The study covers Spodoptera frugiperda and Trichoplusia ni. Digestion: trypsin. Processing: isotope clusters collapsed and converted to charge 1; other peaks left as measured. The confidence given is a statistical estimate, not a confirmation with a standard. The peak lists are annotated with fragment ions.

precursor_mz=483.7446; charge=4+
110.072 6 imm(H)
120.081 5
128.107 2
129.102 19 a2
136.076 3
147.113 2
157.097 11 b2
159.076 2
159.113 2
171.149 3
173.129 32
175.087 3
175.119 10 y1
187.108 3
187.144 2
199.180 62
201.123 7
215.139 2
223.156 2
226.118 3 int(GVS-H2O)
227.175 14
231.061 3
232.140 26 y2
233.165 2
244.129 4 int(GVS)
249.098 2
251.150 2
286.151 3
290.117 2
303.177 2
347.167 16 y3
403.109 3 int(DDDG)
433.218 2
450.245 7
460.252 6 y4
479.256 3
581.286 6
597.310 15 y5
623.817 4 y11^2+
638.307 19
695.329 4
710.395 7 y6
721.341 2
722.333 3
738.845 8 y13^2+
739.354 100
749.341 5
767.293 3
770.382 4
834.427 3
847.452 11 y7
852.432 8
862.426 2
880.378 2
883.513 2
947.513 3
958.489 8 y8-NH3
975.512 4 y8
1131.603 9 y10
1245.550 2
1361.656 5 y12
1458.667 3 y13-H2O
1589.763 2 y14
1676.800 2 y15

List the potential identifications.
1) VGVSIDDDGVQHIHIN[+0.9840]GR (confidence 0.99)

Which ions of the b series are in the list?
b2.